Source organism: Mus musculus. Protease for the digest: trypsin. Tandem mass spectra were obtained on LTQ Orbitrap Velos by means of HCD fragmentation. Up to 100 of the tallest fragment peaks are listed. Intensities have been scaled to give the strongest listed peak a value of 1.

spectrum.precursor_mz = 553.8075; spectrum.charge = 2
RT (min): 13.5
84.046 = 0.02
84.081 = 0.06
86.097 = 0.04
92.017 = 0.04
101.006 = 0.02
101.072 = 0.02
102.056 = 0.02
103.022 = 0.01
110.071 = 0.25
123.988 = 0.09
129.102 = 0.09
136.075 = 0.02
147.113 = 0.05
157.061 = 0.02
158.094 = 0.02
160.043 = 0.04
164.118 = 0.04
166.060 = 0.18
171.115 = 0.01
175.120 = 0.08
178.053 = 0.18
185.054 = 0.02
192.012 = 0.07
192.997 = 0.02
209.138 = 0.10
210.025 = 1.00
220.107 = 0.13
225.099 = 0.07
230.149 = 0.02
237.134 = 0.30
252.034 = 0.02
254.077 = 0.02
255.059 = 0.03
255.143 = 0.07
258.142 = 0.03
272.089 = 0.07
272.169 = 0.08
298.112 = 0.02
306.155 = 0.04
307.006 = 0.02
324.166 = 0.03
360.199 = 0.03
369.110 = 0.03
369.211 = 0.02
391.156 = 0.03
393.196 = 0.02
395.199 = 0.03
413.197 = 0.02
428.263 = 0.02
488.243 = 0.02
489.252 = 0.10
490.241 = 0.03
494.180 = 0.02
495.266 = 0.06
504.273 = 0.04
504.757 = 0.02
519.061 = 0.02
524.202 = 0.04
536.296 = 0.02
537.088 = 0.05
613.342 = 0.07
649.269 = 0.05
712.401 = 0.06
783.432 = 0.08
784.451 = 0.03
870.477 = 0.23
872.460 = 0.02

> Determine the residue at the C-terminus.
Arginine, i.e. R.

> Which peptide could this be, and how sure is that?
VHSAVGQGVPR
Chance of being right: 0.99

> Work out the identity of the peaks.
175.120: y1 +R, 272.169: y2 +P, 428.263: y4 +GV, 613.342: y6 +GQ, 712.401: y7 +V, 783.432: y8 +A, 870.477: y9 +S, 504.273: y10++ +H, 237.134: b2 +VH, 324.166: b3 +S, 395.199: b4 +A, 158.094: y1-NH3, 255.143: y2-NH3, 495.266: y10-H2O++, 306.155: b3-H2O, 209.138: a2, 258.142: internal-SAV, 84.046: Q-NH3 immonium, 101.072: Q immonium, 110.071: H immonium

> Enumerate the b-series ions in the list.
b2, b3 and b4.